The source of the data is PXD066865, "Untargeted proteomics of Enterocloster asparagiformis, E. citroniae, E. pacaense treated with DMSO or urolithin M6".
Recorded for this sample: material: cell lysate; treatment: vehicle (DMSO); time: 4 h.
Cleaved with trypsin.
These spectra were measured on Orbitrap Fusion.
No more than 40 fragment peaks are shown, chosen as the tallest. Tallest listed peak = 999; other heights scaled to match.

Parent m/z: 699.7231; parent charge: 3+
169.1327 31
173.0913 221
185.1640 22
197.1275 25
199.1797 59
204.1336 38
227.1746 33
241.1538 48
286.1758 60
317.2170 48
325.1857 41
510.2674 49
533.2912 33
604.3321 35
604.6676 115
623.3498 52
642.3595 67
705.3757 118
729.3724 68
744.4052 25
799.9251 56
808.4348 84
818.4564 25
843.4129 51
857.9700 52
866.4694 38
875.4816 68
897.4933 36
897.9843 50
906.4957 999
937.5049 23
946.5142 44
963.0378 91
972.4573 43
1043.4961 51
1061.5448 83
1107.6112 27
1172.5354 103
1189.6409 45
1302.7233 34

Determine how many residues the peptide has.
Residue count: 21.

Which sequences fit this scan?
TAIPVQNALKDAGITASELGK (99%)

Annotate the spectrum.
906.4957: y18++
173.0913: b2
705.3757: y7
604.6676: y18+++
963.0378: y19++
808.4348: y16++
1061.5448: y11
875.4816: y9
642.3595: y19+++
286.1758: b3
799.9251: y16-NH3++
857.9700: y17++
623.3498: int(PVQNAL)
897.9843: y18-NH3++
510.2674: int(PVQNA)
317.2170: y3
1189.6409: y12
946.5142: y10
325.1857: int(PVQ)
204.1336: y2
897.4933: y18-H2O++
604.3321: y6
1302.7233: y13
533.2912: y5
169.1327: int(PV-CO)
197.1275: int(PV)
818.4564: y8
744.4052: y15++